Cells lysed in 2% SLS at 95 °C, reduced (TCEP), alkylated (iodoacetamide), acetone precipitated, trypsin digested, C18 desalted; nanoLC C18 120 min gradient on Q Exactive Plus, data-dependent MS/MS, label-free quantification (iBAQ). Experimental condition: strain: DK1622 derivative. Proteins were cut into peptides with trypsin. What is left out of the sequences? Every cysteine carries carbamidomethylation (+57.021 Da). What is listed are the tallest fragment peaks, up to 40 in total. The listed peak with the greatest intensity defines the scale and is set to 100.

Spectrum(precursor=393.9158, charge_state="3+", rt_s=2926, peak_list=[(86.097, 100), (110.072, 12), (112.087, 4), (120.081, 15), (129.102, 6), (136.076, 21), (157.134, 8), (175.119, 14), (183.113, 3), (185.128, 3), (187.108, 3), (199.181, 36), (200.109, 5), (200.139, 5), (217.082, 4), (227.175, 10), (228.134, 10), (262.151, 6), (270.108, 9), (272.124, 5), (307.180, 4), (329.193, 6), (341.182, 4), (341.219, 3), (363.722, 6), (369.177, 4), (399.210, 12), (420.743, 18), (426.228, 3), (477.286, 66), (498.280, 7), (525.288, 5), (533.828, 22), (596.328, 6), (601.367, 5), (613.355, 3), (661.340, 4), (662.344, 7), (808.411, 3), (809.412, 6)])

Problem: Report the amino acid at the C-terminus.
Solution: Arginine, written R.

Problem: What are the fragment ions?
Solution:
ion	m/z
immonium L/I	86.097
y(9)(2+)	477.286
a(2)	199.181
y(10)(2+)	533.828
y(8)(2+)	420.743
y(1)	175.119
LN internal	228.134
b(2)	227.175
LA-CO internal	157.134
y(6)-NH3	596.328
y(3)	329.193
y(7)(2+)	363.722
y(5)-NH3	525.288
LN-CO internal	200.139
y(6)(2+)	307.180
immonium R-NH3	112.087
LLN internal	341.219
y(6)	613.355
LA internal	185.128

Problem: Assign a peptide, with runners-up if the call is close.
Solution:
* LLLNLAGRPGR (confidence 99%)